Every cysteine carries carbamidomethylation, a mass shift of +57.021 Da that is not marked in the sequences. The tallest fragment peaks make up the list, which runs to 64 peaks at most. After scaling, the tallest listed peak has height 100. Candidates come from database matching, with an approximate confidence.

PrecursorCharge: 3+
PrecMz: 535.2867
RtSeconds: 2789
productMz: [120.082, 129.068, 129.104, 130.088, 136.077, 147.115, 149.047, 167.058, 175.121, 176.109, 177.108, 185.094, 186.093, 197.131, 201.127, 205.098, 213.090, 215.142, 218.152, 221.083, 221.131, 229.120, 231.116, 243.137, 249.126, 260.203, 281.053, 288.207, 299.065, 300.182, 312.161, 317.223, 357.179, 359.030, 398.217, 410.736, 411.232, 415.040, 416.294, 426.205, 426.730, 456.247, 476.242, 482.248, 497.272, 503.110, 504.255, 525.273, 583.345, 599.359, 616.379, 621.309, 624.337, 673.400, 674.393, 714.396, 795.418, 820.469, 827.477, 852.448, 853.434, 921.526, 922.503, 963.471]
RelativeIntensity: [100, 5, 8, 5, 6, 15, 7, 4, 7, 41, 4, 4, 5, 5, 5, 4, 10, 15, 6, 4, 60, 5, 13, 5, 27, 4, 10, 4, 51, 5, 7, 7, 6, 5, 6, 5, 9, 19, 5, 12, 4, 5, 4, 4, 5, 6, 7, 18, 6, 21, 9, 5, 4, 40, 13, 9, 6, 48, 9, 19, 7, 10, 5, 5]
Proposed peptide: VPDVNVQGPDWHLK (high)
Mods: none
Theoretical neutral mass: 1602.8154 Da
Precursor error: +14.2 ppm
Matched intensity: 16%
Cleavage: one end was not made by the enzyme
Assignments: 129.104 is y1-H2O; 130.088 is y1-NH3; 147.115 is y1; 197.131 is b2; 260.203 is y2; 312.161 is b3; 398.217 is y6 2+; 411.232 is b4; 426.730 is y7 2+; 482.248 is y8-NH3 2+; 525.273 is b5; 583.345 is y4; 624.337 is b6; 795.418 is y6; 852.448 is y7; 963.471 is y8-NH3

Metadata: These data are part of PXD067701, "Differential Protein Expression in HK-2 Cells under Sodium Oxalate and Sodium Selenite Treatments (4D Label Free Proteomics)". The biological material was derived from Homo sapiens. Experimental condition: strain: HK-2; material: cells; treatment: sodium oxalate. Cleaved with trypsin. Fragmentation was carried out by HCD, with Q Exactive as the instrument.